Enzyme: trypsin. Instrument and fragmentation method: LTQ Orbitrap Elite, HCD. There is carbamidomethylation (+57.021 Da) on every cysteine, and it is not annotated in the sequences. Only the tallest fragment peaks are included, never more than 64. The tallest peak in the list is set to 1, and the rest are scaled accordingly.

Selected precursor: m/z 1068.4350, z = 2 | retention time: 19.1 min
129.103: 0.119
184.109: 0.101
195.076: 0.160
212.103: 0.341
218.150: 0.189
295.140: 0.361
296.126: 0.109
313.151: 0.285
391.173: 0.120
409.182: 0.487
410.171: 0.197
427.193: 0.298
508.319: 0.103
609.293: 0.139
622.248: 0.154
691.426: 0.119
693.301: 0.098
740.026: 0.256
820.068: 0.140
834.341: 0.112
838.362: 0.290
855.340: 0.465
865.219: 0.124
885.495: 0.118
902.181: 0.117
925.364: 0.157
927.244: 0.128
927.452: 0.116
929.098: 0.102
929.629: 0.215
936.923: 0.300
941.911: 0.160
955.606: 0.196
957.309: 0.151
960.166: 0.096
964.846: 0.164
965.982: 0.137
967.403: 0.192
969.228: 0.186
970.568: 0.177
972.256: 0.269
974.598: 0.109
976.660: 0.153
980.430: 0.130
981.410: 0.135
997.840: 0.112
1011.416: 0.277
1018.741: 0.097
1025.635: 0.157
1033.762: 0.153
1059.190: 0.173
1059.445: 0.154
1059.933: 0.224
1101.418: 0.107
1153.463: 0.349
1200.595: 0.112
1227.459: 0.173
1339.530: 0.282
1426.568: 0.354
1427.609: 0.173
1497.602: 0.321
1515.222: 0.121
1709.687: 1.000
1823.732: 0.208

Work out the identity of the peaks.
218.150 y2, 609.293 y5, 838.362 y8, 967.403 y9, 1153.463 y11, 1339.530 y13, 1426.568 y14, 1497.602 y15, 1709.687 y17, 855.340 y17²⁺, 1823.732 y18, 1011.416 y20²⁺, 212.103 b2, 313.151 b3, 427.193 b4, 129.103 y1-H2O, 195.076 b2-NH3, 295.140 b3-H2O, 296.126 b3-NH3, 409.182 b4-H2O, 410.171 b4-NH3, 622.248 b6-NH3, 184.109 a2, 1059.445 prec-H2O²⁺, 1059.933 prec-NH3²⁺

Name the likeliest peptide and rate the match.
NPTNPDASGEGEEGGDFDEAK
Conf.: firm, 99%